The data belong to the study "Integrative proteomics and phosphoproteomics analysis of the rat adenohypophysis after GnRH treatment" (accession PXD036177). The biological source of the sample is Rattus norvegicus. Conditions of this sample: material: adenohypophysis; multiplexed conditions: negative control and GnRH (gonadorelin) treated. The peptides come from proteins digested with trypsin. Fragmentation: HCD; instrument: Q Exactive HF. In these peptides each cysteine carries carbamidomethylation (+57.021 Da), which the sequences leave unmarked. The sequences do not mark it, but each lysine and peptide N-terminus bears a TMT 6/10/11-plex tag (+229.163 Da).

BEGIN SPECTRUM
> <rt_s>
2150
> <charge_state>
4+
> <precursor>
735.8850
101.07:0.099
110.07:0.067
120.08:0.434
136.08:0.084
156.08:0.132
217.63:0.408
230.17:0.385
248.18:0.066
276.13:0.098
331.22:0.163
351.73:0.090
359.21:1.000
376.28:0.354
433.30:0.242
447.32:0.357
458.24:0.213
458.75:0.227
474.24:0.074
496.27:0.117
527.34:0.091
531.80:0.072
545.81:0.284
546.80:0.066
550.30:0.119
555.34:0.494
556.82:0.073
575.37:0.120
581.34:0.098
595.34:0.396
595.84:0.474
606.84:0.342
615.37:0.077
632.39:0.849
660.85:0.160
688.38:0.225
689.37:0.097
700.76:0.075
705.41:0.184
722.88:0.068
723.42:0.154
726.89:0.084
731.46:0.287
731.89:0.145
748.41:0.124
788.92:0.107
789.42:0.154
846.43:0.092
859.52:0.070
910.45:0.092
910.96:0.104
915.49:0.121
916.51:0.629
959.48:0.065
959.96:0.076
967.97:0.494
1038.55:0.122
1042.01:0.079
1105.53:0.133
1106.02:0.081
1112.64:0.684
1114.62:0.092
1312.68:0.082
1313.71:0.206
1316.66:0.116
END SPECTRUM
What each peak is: {"y(1)": 376.28, "y(2)": 447.32, "y(3)": 575.37, "y(4)": 632.39, "y(5)": 731.46, "y(6)": 859.52, "b(1)": 331.22, "b(6)(2+)": 458.24, "b(8)(2+)": 550.30, "b(9)(2+)": 606.84, "b(10)(2+)": 688.38, "b(11)(2+)": 731.89, "b(12)(2+)": 788.92, "b(14)(2+)": 910.45, "b(15)(2+)": 967.97, "b(17)(2+)": 1105.53, "y(4)-NH3": 615.37, "b(11)-H2O(2+)": 722.88, "immonium Q": 101.07, "immonium F": 120.08, "immonium Y": 136.08, "cleaved tag": 230.17, "b(12)(2+) iso1": 789.42}
Sequences that fit:
1) TSRPEN[Deamidated]AIIYSNNEDFQVGQAK: 0.95
Chemical formula: C122[13C]8H204N32[15N]2O43; Calculated mass: 2939.5031 Da; Precursor error: +2.7 ppm; Intensity explained: 40%; Protein match: Transketolase (Tkt, P50137); Protein positions: 472-493; Observed mass: 2939.511 Da